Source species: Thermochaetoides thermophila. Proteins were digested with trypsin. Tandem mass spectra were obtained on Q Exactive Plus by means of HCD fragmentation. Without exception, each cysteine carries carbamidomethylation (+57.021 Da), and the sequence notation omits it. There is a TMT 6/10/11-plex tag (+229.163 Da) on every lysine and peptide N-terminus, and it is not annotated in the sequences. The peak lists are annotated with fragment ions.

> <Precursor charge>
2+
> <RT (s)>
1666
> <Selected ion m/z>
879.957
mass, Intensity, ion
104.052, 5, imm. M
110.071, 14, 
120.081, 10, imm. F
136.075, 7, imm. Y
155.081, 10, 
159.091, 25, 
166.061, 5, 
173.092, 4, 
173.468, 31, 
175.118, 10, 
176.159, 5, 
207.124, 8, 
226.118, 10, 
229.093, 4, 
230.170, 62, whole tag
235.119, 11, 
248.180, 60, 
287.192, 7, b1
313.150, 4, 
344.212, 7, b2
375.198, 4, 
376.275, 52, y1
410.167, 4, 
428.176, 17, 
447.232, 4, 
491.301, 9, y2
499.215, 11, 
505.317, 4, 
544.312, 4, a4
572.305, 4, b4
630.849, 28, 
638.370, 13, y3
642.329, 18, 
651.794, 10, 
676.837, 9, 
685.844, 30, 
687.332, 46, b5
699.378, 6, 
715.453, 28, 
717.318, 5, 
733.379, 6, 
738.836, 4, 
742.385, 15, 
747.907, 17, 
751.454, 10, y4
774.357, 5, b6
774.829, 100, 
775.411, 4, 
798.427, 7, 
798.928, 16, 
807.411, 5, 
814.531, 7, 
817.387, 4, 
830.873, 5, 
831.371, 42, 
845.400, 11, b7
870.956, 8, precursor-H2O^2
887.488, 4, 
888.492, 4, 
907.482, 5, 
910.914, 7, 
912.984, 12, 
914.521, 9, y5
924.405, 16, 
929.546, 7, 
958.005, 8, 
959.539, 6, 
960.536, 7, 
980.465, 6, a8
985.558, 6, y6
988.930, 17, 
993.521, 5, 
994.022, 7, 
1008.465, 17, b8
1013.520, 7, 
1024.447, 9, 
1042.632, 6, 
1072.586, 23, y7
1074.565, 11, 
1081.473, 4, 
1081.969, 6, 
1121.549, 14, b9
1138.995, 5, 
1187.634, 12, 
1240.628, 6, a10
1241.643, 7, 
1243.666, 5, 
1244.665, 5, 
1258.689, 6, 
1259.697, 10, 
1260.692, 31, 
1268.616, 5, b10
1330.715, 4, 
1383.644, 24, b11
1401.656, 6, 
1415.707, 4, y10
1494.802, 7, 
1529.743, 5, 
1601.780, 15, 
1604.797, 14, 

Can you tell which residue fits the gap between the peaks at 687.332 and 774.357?
A residue mass of 87.032, that of serine (S), matches the observed gap of 87.025.

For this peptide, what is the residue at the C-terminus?
Lysine [K].

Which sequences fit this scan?
GGPMDSAYLFDK [0.99]